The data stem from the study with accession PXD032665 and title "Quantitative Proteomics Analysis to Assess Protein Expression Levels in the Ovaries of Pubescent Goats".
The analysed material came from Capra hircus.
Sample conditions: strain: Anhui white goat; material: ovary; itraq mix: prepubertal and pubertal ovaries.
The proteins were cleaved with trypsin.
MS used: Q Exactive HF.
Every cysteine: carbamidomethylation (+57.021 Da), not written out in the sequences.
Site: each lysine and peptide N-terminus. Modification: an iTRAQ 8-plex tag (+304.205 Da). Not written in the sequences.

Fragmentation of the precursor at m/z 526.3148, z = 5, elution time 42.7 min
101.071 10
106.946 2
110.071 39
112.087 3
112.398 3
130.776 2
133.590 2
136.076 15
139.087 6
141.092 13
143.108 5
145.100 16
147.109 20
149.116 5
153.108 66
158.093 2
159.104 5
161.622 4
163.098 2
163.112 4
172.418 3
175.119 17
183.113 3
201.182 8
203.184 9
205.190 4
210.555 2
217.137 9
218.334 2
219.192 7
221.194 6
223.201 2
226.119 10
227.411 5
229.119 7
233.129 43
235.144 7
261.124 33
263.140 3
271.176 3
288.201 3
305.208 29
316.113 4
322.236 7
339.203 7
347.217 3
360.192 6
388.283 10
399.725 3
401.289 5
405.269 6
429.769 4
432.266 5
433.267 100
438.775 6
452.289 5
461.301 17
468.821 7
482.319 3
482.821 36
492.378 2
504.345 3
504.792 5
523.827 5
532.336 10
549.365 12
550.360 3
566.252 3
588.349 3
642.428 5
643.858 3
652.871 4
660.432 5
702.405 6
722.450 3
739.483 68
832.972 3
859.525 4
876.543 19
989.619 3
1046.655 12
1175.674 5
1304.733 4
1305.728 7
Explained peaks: Q immonium at 101.071, H immonium at 110.071, R-17 immonium at 112.087, Y immonium at 136.076, y1-17 at 158.093, y1 at 175.119, int. PQ at 226.119, int. VE at 229.119, int. PY-28 at 233.129, int. YV-28 at 235.144, int. PY at 261.124, int. YV at 263.140, y2-17 at 271.176, y2 at 288.201, int. EEG at 316.113, int. PQI at 339.203, int. PYV at 360.192, y3 at 401.289, a1 at 405.269, b1 at 433.267, y7^2 at 438.775, int. PQII at 452.289, b3^2 at 482.821, a2 at 504.345, y9^2 at 523.827, b2 at 532.336, y10^2 at 588.349, y5 at 642.428, y11-18^2 at 643.858, y11^2 at 652.871, y12^2 at 702.405, y6-17 at 722.450, y6 at 739.483, y7-17 at 859.525, y7 at 876.543, y8 at 989.619, y9 at 1046.655, y10 at 1175.674, y11 at 1304.733
Best candidate: QVKPYVEEGLHPQIIIR
ID confidence: 0.99
Error: -1.7 ppm
Bonds covered: 14 of 16
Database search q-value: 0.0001
Protein: T-complex protein 1 subunit eta (CCT7, A0A8C2XYB5)
Residues: 175-191
Organism: Capra hircus
Stretches of unproven order: P4-Y5, Q13-I14